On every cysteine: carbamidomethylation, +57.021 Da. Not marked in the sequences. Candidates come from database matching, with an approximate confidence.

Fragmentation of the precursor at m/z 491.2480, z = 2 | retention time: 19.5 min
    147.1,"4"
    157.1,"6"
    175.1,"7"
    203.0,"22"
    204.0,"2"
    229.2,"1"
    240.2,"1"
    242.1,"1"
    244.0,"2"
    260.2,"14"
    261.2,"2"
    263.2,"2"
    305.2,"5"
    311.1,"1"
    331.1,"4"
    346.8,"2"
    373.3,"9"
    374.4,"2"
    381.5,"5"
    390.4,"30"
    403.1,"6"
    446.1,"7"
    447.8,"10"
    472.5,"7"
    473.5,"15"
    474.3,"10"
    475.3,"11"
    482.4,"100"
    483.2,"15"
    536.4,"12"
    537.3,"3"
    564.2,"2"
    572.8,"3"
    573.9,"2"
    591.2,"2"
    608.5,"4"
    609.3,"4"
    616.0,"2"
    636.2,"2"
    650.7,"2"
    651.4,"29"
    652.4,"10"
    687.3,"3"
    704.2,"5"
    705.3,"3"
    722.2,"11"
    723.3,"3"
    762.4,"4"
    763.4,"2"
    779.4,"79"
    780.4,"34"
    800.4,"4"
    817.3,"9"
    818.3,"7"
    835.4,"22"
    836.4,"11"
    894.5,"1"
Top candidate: SDQDYLLK
Assignment confidence: high
Mods: none; Mass error: -0.0 ppm; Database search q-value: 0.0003; Neutral mass: 980.481 Da
Matched peaks:
147.1 → y1
175.1 → a2
203.0 → b2
260.2 → y2
331.1 → b3
373.3 → y3
374.4 → y3 isotope
390.4 → y6 2+
446.1 → b4
447.8 → y7 2+
482.4 → p-H2O 2+
536.4 → y4
537.3 → y4 isotope
591.2 → b5-H2O
609.3 → b5
651.4 → y5
652.4 → y5 isotope
704.2 → b6-H2O
722.2 → b6
723.3 → b6 isotope
762.4 → y6-NH3
763.4 → y6-NH3 isotope
779.4 → y6
780.4 → y6 isotope
817.3 → b7-H2O
835.4 → b7
836.4 → b7 isotope

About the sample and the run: Biological source: Xenopus laevis. Conditions of this sample: material: oocytes; extract: glutathione pull-down, in-gel tryptic digest. Enzymatic digestion was performed using trypsin. Mass spectrometer used: LTQ Orbitrap Velos. The fragment scans are low resolution (about ±0.5 m/z).